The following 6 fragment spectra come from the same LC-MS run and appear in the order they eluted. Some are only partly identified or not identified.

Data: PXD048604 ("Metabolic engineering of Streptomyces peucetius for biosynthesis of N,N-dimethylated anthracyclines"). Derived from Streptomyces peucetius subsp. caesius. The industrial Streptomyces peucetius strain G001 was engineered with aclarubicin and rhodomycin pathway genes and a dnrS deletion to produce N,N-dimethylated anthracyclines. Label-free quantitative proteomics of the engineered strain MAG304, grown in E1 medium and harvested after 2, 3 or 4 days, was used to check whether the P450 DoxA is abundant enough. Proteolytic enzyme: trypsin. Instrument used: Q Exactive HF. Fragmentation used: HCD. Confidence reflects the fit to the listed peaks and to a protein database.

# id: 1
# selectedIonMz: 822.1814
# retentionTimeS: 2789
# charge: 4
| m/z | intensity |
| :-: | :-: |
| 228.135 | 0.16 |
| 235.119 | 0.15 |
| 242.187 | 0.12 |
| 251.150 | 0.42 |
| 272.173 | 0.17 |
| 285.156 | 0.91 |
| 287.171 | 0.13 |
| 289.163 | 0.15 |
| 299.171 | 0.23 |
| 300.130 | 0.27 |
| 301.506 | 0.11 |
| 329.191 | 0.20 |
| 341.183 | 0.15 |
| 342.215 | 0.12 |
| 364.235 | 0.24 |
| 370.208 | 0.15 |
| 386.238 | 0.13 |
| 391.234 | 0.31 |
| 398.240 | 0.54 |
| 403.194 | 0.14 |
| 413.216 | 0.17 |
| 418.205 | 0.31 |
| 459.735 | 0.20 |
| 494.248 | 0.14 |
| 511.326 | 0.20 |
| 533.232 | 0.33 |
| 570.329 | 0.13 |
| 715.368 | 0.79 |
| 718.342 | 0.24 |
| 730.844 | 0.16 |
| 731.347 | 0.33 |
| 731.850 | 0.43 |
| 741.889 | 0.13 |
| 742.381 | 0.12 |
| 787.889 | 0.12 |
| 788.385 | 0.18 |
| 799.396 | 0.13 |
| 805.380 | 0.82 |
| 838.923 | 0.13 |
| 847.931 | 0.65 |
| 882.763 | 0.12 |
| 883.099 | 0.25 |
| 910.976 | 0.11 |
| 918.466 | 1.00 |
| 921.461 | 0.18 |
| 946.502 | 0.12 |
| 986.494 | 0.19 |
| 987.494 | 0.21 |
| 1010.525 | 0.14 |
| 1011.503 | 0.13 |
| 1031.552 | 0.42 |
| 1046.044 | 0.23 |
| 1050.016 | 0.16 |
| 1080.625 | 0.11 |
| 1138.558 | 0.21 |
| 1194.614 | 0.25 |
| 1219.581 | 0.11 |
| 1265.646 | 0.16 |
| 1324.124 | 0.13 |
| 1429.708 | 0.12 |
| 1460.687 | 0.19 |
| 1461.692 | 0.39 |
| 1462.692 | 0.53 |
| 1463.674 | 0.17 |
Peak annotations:
mz,ion
289.16,y3 +GGR
418.21,y4 +E
533.23,y5 +D
1324.12,y24^2
883.10,y24^3
285.16,b3 +GQV
398.24,b4 +I
511.33,b5 +I
910.98,b17^2
946.50,b18^2 +A
1010.53,b19^2 +Q
1046.04,b20^2 +A
341.18,int(PGSV)
370.21,int(KPGS)
Peptide: GQVIIKPGSVTPHTEFEAQAYILSK(+58.01)DEGGR
Reliability: 0.35
Could also be: something else, 0.65

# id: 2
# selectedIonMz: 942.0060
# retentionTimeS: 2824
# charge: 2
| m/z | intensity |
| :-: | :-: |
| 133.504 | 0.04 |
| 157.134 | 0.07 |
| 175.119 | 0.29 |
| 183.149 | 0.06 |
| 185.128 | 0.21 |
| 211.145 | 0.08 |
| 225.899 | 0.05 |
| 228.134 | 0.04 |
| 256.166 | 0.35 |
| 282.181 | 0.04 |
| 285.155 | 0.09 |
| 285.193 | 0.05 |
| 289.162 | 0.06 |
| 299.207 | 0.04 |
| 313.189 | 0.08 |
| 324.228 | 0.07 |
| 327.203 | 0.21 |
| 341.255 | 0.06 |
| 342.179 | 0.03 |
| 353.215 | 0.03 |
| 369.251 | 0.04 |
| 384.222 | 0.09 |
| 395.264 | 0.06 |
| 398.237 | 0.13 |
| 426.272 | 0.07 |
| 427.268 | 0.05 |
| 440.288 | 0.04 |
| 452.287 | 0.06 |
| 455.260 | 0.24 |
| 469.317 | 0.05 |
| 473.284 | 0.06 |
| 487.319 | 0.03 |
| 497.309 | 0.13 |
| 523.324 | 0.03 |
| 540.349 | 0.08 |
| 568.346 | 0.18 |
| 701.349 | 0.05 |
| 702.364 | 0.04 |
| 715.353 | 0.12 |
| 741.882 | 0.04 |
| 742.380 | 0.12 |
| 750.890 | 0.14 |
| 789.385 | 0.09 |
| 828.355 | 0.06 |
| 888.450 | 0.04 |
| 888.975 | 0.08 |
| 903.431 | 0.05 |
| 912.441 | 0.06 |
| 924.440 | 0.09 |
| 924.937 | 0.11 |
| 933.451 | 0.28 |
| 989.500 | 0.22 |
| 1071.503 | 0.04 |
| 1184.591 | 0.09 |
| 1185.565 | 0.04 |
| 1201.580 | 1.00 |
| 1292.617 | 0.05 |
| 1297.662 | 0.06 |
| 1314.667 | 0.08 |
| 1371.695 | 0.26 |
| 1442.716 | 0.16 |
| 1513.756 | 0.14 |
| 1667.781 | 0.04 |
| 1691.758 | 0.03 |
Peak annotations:
mz,ion
175.12,y1 +R
289.16,y2 +N
789.39,y7
888.45,y8 +V
989.50,y9 +T
1201.58,y11 +PD
1314.67,y12 +L
1371.70,y13 +G
1442.72,y14 +A
1513.76,y15 +A
185.13,b2 +IA
256.17,b3 +A
369.25,b4 +I
440.29,b5 +A
568.35,b7 +AG
157.13,a2
341.26,a4
540.35,a7
183.15,int(LP-CO)
211.15,int(LP)
228.13,int(VQ)
285.16,int(GVQ)
313.19,int(IAAG)
327.20,int(AAIA)
Peptide: IAAIAAGLPDTVSGVQENR as its M+1 isotope
Reliability: 0.99
Backbone bonds with an ion: 12 of 18
Residues whose order the peaks leave open: I1-A2, P9-D10, S13-E17

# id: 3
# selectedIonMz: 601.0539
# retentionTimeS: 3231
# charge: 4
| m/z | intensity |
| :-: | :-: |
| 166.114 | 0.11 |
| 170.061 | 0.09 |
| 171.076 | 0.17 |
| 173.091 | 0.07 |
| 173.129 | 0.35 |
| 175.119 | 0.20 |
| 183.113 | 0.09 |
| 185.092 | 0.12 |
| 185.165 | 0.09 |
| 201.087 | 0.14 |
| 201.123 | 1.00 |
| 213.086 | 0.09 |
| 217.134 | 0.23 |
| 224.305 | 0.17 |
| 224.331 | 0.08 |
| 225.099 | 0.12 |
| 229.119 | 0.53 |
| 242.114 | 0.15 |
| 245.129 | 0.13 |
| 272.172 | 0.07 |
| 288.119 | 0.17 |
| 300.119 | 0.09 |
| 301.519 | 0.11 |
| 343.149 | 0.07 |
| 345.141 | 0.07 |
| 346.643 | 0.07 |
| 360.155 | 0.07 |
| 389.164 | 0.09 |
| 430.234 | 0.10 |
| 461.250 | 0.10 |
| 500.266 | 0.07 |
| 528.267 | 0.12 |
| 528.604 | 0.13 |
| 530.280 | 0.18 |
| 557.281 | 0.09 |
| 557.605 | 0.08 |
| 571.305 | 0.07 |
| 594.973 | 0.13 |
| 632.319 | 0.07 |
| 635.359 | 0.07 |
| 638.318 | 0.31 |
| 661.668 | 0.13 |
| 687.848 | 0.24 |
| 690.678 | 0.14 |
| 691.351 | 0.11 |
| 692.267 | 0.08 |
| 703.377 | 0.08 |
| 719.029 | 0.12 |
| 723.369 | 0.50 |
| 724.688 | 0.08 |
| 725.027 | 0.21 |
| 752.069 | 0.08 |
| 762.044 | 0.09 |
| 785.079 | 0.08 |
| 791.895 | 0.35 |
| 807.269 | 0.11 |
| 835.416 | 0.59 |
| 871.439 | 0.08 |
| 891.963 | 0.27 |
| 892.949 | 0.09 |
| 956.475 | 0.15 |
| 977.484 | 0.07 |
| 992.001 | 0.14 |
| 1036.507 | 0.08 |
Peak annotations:
mz,ion
175.12,y1 +R
461.25,y5
703.38,y7 +EL
430.23,y8^2 +R
530.28,y10^2 +AE
638.32,y12^2 +SE
687.85,y13^2 +V
723.37,y14^2 +A
791.90,y15^2 +H
528.27,y15^3
835.42,y16^2 +S
557.28,y16^3
891.96,y17^2 +L
594.97,y17^3
956.48,y18^2 +E
992.00,y19^2 +A
661.67,y19^3
690.68,y20^3 +S
229.12,b2 +VE
201.12,a2
173.09,int(AT)
201.09,int(AE)
225.10,int(SH)
288.12,int(SAE)
389.16,int(ETSA)
528.60,y15^3+i
Peptide: VETSAELSHAVSEAERELGATGR as its M+2 isotope
Reliability: 0.99
Backbone bonds with an ion: 15 of 22
Residues whose order the peaks leave open: V1-E2, S12-E13, A14-E15, E17-L18, G19-G22

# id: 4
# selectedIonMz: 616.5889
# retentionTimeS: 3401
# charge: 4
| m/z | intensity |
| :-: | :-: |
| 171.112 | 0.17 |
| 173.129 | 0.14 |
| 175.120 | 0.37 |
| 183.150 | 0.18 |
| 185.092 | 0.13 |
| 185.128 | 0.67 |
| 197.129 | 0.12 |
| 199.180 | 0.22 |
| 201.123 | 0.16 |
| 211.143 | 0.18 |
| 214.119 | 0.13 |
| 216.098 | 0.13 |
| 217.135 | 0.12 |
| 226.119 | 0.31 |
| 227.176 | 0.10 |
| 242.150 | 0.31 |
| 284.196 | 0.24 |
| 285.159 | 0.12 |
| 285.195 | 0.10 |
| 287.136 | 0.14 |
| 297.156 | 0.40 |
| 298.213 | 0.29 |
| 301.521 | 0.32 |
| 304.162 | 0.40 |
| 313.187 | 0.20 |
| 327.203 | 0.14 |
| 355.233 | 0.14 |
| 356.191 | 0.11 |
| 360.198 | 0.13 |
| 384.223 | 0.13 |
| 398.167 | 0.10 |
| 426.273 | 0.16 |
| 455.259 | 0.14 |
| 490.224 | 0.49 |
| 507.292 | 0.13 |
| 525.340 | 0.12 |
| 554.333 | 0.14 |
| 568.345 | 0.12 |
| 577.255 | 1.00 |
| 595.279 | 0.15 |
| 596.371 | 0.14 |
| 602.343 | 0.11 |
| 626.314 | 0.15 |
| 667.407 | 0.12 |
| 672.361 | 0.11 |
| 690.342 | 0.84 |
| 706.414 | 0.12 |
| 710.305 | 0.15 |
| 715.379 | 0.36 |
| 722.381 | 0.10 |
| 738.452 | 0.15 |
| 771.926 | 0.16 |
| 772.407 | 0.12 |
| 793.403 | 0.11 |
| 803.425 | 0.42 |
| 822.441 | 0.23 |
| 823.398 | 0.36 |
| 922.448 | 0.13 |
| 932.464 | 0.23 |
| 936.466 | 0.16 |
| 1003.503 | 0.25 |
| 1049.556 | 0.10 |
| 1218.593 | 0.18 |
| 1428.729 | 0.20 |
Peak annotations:
mz,ion
175.12,y1 +R
304.16,y2 +E
490.22,y4 +GE
577.26,y5 +S
690.34,y6 +L
803.43,y7 +I
932.46,y8 +E
1003.50,y9 +A
1218.59,y11 +SQ
1428.73,y13 +PL
185.13,b2 +AL
284.20,b3 +V
355.23,b4 +A
426.27,b5 +A
525.34,b6 +V
596.37,b7 +A
667.41,b8 +A
738.45,b9 +A
287.14,y2-NH3
171.11,int(VA)
173.13,int(LS-CO)
183.15,int(PL-CO)
199.18,int(IL-CO)
201.12,int(LS)
211.14,int(PL)
214.12,int(AAA)
216.10,int(SQ)
226.12,int(PQ)
227.18,int(IL)
242.15,int(VAA)
297.16,int(APQ)
313.19,int(AAVA)
507.29,int(PQAPL)
626.31,int(PLSQAE)
Peptide: ALVAAVAAAPQAPLSQAEILSGEER as its M+1 isotope
Reliability: 0.99
Backbone bonds with an ion: 18 of 24
Residues whose order the peaks leave open: A1-L2, P10-A12, P13-L14, S15-Q16, G22-E23

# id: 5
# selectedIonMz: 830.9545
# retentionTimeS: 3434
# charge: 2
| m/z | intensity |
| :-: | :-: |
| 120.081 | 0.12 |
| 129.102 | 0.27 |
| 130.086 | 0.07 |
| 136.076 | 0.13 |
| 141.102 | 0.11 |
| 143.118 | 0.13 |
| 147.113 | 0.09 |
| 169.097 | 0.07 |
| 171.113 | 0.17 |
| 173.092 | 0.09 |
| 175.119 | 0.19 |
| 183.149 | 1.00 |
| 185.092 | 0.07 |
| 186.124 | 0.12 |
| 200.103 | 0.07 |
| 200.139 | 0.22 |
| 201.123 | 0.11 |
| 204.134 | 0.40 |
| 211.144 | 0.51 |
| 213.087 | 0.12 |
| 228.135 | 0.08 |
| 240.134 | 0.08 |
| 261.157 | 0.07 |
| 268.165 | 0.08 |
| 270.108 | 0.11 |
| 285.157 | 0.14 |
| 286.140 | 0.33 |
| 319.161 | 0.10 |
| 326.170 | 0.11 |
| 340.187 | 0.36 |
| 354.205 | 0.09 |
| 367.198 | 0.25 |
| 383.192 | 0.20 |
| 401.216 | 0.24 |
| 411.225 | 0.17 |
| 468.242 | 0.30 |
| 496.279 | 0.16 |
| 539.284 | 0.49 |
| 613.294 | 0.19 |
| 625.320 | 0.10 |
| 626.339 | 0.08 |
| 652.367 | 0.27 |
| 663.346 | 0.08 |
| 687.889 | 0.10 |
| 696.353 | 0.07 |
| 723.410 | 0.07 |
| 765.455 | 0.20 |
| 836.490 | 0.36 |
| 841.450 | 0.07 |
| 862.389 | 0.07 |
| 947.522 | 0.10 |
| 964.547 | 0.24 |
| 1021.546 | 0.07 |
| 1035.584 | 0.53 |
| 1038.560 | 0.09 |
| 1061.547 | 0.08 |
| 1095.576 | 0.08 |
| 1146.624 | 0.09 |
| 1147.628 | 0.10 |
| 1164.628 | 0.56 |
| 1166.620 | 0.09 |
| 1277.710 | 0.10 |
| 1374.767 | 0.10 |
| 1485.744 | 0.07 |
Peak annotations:
mz,ion
147.11,y1 +K
204.13,y2 +G
367.20,y3 +Y
468.24,y4 +T
539.28,y5 +A
652.37,y6 +L
765.46,y7 +L
836.49,y8 +A
964.55,y9 +Q
1035.58,y10 +A
1164.63,y11 +E
1277.71,y12 +I
1374.77,y13 +P
687.89,y13^2
171.11,b2 +LG
286.14,b3 +D
383.19,b4 +P
496.28,b5 +I
625.32,b6 +E
696.35,b7 +A
129.10,y1-H2O
130.09,y1-NH3
186.12,y2-H2O
947.52,y9-NH3
1146.62,y11-H2O
143.12,a2
173.09,int(AT)
183.15,int(PI-CO)
185.09,int(DP-CO)
200.10,int(AQ)
211.14,int(PI)
213.09,int(DP)
270.11,int(GDP)
326.17,int(DPI)
340.19,int(PIE)
411.23,int(PIEA)
136.08,immonium Y
1147.63,y11-H2O+i
Peptide: LGDPIEAQALLATYGK as its M+1 isotope
Reliability: 0.99
Backbone bonds with an ion: 14 of 15
Residues whose order the peaks leave open: L1-G2

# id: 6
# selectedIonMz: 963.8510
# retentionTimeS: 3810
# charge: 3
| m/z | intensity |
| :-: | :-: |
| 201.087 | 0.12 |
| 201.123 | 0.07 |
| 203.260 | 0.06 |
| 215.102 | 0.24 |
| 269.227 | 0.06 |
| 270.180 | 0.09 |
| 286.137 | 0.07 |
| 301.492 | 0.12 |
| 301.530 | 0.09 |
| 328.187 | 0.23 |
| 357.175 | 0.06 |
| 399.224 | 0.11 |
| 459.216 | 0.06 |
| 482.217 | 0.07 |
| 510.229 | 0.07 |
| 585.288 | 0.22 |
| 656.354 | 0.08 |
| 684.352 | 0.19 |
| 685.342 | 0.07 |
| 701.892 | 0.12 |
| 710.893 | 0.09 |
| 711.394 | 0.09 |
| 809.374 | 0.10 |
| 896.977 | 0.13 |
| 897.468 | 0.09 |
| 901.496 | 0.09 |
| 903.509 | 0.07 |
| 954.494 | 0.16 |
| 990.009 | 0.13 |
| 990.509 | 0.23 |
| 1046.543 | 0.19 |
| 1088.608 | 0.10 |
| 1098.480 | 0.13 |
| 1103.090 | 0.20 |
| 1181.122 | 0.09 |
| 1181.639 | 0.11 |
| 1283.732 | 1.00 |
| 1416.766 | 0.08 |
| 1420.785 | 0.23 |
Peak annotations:
mz,ion
1088.61,y10
711.39,y13^2 +HPV
897.47,y17^2
954.49,y18^2 +N
990.01,y19^2 +A
1046.54,y20^2 +L
1103.09,y21^2 +I
1181.12,y23^2 +GV
215.10,b2 +DV
328.19,b3 +L
399.22,b4 +A
585.29,b6 +EG
684.35,b7 +V
270.18,int(GVI)
286.14,int(EGV)
357.18,int(AEGV)
990.51,y19^2+i
Peptide: DVLAEGVILANGDTVHPVSVEETLLAAR as its M+1 isotope
Reliability: 0.90
Backbone bonds with an ion: 12 of 27
Residues whose order the peaks leave open: D1-V2, G12-V15, H16-V18, S19-R28